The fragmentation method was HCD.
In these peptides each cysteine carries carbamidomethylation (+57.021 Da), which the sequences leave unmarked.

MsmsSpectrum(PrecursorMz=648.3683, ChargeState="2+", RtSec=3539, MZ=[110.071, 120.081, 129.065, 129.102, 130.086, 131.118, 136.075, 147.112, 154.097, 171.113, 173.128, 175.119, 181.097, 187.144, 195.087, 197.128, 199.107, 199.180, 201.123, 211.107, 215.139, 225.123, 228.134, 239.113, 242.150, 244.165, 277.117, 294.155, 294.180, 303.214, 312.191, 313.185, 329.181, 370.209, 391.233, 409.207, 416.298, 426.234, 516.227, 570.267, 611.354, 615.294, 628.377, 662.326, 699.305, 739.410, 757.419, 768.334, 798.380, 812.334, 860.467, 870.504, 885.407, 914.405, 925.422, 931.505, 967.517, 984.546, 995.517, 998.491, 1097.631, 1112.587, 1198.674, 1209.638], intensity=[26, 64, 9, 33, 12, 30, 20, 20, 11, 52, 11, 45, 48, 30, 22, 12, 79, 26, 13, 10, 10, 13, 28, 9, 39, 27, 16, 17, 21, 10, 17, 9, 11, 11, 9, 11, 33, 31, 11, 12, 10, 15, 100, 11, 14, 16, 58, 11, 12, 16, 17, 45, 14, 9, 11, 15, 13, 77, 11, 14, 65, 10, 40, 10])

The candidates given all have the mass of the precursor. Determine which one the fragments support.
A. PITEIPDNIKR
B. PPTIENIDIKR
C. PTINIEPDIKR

PTINIEPDIKR, option C.

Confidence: firm
Fragment assignments:
m/z 171.113: a2
m/z 175.119: y1
m/z 181.097: b2-H2O
m/z 187.144: int. TI-CO
m/z 197.128: int. TI-H2O
m/z 199.107: b2
m/z 215.139: int. TI
m/z 228.134: int. IN
m/z 294.180: b3-H2O
m/z 303.214: y2
m/z 312.191: b3
m/z 329.181: int. TIN
m/z 370.209: y6-H2O++
m/z 409.207: b4-NH3
m/z 416.298: y3
m/z 426.234: b4
m/z 611.354: y5-NH3
m/z 628.377: y5
m/z 739.410: y6-H2O
m/z 757.419: y6
m/z 870.504: y7
m/z 967.517: y8-NH3
m/z 984.546: y8
m/z 1097.631: y9
m/z 1198.674: y10